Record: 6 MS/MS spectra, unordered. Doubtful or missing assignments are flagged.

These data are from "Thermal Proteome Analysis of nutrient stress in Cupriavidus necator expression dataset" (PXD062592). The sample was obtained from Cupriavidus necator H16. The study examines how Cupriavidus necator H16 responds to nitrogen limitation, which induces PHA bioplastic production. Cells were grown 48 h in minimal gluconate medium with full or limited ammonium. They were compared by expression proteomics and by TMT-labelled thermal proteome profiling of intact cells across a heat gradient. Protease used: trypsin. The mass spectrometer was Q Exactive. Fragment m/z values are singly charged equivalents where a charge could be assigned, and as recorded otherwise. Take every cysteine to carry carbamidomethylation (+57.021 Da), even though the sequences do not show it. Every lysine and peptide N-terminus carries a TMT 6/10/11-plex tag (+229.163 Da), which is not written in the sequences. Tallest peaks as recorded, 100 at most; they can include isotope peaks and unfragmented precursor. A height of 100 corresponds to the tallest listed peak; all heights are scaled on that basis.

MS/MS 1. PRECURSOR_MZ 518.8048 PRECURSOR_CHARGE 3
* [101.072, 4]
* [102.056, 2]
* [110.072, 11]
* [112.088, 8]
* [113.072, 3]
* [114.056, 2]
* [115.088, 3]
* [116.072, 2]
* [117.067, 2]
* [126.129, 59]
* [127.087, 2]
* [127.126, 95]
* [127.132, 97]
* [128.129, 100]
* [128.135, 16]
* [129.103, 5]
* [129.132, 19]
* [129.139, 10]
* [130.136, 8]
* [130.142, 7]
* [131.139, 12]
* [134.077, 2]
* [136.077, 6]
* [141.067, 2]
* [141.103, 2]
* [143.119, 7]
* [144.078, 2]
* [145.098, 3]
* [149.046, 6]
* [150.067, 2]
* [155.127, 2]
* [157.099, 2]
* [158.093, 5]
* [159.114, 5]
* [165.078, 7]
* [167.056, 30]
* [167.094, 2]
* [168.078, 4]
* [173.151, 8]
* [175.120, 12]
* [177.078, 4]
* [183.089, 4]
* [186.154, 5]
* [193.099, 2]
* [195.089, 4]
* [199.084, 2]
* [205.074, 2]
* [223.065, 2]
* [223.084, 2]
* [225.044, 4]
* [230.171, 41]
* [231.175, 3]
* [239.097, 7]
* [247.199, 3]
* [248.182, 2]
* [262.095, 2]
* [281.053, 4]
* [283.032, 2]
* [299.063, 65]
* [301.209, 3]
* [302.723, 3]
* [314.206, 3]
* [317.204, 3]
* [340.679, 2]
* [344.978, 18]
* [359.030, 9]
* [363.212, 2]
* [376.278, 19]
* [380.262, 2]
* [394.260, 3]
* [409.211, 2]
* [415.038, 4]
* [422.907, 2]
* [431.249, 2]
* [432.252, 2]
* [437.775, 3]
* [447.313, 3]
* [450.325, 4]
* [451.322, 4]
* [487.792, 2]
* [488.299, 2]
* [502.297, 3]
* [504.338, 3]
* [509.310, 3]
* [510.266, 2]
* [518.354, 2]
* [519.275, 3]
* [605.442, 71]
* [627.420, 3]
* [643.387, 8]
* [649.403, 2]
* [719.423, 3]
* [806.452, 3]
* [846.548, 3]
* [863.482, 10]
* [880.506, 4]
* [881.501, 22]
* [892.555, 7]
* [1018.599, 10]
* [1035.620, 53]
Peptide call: no peptide assigned

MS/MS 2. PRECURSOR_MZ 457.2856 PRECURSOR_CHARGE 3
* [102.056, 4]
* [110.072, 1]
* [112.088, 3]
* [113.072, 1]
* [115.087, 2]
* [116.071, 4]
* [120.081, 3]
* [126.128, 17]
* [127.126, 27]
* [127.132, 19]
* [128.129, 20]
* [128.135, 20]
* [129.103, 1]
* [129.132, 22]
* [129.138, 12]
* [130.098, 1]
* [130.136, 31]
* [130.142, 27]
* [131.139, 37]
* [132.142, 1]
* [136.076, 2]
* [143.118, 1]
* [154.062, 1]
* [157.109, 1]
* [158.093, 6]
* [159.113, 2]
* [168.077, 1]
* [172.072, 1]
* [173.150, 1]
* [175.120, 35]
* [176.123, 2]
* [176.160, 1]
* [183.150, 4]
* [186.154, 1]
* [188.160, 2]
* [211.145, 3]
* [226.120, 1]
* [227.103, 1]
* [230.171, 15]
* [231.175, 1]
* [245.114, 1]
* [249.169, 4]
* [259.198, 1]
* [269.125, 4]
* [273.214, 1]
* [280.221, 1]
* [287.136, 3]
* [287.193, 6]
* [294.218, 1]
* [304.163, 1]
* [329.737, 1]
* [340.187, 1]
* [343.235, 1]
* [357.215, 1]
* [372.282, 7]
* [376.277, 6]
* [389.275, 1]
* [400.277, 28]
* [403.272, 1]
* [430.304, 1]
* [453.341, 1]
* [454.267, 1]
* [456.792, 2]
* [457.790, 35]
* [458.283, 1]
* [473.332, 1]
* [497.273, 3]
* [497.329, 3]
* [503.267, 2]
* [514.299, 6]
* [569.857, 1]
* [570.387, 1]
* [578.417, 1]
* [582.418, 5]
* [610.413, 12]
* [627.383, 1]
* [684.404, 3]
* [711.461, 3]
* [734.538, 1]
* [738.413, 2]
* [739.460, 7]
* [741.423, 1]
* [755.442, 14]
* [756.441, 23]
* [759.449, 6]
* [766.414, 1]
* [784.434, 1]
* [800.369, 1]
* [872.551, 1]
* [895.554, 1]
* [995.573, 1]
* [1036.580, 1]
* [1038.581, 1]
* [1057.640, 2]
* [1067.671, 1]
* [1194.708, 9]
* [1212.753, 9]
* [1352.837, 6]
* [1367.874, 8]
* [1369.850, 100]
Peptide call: none found

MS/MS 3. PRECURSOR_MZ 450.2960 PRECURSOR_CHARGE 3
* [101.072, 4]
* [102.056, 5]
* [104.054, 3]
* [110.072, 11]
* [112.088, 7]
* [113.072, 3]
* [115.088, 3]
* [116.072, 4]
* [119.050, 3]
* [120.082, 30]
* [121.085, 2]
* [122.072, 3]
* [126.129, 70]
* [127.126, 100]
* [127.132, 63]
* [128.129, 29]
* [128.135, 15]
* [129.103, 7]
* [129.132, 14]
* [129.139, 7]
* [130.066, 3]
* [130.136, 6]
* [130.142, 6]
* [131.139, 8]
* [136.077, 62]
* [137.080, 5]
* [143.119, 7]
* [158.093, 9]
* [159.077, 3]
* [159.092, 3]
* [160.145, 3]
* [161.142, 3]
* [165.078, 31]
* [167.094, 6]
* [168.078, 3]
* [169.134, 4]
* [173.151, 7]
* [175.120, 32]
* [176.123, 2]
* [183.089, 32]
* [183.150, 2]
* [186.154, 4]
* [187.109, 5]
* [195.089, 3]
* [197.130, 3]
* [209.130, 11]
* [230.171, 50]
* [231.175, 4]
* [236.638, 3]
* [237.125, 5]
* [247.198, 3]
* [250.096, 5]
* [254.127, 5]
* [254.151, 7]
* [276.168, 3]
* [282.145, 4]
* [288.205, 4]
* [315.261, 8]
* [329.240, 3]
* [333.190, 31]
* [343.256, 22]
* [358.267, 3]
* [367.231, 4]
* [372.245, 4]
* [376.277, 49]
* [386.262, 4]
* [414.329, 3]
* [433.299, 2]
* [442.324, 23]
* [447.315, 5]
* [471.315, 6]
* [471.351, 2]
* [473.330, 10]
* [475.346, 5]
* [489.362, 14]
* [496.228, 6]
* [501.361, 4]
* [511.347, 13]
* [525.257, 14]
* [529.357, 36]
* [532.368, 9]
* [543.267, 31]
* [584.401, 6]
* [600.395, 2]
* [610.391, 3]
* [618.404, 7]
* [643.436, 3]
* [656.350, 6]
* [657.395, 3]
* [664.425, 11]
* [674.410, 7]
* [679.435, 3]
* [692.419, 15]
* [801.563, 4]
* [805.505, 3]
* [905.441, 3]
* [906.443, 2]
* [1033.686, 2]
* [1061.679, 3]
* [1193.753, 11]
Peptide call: unknown

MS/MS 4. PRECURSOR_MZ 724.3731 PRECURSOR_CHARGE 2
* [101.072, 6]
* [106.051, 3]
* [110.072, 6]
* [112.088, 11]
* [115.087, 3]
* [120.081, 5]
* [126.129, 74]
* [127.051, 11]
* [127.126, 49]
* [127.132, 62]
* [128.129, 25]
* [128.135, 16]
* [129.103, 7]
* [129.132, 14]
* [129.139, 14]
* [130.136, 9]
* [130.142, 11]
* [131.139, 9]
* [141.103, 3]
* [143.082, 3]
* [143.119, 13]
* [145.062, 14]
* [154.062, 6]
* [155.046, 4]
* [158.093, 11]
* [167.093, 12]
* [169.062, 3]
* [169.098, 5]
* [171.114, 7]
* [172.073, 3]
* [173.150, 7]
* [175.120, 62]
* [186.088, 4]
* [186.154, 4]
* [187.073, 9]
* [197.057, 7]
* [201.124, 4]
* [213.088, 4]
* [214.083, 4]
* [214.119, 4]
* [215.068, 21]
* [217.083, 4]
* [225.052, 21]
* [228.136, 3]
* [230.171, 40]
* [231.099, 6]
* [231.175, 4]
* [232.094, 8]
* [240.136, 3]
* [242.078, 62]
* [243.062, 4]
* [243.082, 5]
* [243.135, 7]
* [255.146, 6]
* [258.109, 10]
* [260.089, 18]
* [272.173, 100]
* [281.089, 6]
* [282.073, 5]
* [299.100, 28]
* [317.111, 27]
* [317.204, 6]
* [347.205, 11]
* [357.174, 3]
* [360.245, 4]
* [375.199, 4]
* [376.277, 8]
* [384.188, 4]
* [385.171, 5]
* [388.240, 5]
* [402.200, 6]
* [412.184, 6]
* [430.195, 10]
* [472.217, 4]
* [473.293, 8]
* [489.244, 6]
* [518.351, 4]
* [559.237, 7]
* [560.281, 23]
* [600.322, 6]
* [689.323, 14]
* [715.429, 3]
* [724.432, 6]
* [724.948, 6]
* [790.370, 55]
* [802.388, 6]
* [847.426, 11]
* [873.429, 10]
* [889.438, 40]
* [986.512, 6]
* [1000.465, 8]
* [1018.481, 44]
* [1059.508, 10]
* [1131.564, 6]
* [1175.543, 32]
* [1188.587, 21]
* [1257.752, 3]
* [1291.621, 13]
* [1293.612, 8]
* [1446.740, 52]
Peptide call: unassigned

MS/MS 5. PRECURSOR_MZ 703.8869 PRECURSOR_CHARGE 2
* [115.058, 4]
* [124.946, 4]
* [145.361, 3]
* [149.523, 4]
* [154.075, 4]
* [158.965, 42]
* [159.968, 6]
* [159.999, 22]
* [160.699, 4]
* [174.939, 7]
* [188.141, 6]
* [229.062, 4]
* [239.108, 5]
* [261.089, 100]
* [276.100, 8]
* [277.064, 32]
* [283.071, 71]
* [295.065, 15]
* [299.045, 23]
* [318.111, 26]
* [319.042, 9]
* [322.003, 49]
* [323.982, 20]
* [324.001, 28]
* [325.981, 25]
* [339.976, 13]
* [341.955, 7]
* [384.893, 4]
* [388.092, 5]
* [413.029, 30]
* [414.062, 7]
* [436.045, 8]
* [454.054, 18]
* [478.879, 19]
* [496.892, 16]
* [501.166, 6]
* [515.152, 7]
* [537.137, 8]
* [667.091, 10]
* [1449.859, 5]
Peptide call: unassigned

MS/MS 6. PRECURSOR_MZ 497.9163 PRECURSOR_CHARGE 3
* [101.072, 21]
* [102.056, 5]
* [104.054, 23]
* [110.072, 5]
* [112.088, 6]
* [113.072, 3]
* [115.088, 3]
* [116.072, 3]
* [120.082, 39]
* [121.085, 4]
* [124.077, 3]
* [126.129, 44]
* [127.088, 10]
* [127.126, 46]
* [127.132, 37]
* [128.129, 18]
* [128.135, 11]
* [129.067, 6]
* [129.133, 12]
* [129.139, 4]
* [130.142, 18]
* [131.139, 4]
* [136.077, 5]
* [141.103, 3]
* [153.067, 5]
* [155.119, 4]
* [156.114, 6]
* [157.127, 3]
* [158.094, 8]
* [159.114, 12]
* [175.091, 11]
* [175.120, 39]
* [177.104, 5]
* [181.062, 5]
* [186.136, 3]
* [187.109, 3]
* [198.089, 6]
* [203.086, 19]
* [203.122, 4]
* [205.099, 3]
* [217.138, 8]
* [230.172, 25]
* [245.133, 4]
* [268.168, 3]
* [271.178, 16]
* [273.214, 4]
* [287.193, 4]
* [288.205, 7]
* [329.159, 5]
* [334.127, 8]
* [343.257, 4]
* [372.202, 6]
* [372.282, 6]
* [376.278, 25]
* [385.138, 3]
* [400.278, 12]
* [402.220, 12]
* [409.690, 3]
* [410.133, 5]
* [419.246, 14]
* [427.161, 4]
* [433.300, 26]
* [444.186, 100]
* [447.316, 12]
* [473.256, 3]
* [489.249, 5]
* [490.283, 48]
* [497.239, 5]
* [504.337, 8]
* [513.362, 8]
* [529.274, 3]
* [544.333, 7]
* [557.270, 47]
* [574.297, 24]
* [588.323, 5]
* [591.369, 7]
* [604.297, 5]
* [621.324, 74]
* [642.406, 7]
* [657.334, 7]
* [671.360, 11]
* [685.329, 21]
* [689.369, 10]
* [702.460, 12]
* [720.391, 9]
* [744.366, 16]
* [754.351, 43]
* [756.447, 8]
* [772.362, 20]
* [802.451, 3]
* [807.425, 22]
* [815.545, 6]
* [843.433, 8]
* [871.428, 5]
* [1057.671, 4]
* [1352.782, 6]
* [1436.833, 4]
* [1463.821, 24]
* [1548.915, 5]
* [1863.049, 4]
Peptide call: no reliable match